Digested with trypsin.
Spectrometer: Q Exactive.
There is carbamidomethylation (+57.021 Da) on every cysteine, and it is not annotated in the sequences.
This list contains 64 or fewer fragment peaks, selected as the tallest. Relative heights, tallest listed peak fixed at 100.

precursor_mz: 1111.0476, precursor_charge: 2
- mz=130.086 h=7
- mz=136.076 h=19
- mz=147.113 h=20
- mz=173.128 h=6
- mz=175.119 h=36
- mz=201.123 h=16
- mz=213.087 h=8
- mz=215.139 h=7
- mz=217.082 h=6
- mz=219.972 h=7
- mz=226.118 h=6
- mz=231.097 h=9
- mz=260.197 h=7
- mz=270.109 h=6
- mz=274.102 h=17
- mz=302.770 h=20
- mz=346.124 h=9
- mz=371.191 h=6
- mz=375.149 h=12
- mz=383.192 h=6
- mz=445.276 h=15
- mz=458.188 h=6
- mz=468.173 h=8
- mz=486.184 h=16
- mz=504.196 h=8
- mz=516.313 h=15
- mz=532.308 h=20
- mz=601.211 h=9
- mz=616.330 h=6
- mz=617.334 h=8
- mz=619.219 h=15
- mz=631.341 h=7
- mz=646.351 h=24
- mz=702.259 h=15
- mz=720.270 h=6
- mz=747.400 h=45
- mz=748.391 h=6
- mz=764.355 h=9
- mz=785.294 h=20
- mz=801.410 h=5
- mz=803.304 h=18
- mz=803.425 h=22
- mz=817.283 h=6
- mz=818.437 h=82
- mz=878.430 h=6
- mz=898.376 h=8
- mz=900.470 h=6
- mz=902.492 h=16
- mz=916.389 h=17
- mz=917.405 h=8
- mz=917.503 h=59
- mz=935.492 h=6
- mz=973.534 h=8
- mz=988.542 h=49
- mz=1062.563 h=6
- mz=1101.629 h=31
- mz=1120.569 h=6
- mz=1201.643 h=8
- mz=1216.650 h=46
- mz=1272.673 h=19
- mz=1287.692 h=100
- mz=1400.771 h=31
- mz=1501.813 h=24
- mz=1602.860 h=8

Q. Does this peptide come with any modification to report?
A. None.

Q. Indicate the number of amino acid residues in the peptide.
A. 22 residues long.

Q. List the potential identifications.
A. SGETEDTTIADLAVATNSGQIK [99%]

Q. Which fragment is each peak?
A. y1 (147.11) | y2 (260.20) | y4 (445.28) | y5 (532.31) | y6 (646.35) | y7 (747.40) | y8 (818.44) | y9 (917.50) | y10 (988.54) | y11 (1101.63) | y12 (1216.65) | y13 (1287.69) | y14 (1400.77) | y15 (1501.81) | y16 (1602.86) | b3 (274.10) | b4 (375.15) | b5 (504.20) | b6 (619.22) | b7 (720.27) | y1-NH3 (130.09) | y8-NH3 (801.41) | y9-NH3 (900.47) | b5-H2O (486.18) | b6-H2O (601.21) | b7-H2O (702.26) | b8-H2O (803.30) | b9-H2O (916.39) | int. ET-H2O (213.09) | int. TI (215.14) | int. DT (217.08) | int. ET (231.10) | int. TED (346.12) | int. ADLA (371.19)

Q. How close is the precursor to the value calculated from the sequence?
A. Calculation gives m/z 1111.0452, hence an error of +2.2 ppm.